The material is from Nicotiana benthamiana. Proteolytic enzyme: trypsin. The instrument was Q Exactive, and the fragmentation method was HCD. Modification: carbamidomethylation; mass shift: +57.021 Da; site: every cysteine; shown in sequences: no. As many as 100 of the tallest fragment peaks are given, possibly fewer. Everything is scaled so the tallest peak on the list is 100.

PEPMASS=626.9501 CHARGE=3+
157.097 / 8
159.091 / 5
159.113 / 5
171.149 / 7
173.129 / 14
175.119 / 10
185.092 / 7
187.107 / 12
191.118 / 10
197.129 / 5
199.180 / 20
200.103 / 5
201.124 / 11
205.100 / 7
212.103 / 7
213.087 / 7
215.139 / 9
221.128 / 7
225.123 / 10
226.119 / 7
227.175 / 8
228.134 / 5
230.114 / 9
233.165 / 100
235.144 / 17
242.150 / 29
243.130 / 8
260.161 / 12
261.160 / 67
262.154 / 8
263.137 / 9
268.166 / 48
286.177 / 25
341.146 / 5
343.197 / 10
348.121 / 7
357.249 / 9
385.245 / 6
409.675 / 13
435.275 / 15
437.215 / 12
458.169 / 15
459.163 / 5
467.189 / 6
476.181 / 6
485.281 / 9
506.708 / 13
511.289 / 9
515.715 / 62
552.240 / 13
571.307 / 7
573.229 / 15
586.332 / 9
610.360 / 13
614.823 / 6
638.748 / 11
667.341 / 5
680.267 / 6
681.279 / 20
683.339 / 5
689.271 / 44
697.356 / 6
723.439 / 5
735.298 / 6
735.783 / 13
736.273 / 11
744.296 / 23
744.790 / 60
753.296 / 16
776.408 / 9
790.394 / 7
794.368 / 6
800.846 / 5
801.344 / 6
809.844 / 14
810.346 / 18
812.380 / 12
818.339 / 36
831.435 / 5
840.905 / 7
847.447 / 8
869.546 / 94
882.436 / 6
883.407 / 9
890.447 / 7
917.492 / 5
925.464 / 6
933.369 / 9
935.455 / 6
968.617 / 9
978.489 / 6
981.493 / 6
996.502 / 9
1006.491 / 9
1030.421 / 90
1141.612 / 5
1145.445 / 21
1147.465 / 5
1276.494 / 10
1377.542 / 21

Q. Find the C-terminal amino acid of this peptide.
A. Residue: aspartate (D).

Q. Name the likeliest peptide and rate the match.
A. LFIQTMDPDHEDRFD (confidence 0.99)

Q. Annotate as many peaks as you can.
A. 185.092 -> internal DP-CO; 212.103 -> internal QT-H2O; 213.087 -> internal DP; 230.114 -> internal QT; 233.165 -> a2; 242.150 -> internal IQ; 261.160 -> b2; 341.146 -> y5++; 343.197 -> internal IQT; 348.121 -> internal TMD; 409.675 -> y6++; 437.215 -> y3; 467.189 -> y7++; 476.181 -> internal QTMD; 506.708 -> y8-H2O++; 515.715 -> y8++; 552.240 -> y4; 573.229 -> y9++; 638.748 -> y10++; 680.267 -> y11-H2O++; 681.279 -> y5; 689.271 -> y11++; 744.296 -> y12-H2O++; 744.790 -> y12-NH3++; 753.296 -> y12++; 800.846 -> y13-H2O++; 801.344 -> y13-H2O++ iso1; 809.844 -> y13++; 810.346 -> y13++ iso1; 818.339 -> y6; 933.369 -> y7; 1030.421 -> y8; 1145.445 -> y9; 1276.494 -> y10; 1377.542 -> y11

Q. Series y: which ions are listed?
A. y3, y4, y5, y6, y7, y8, y9, y10, y11, y12 and y13.

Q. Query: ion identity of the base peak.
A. At m/z 233.165 the ion is a2, which denotes the first 2 residues (LF), charge 1+, minus CO.

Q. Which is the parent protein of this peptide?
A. Catalase (LOC104241039, A0A1U7Y628, Nicotiana sylvestris), residues 269 to 283; number of other genes with the same peptide: 4.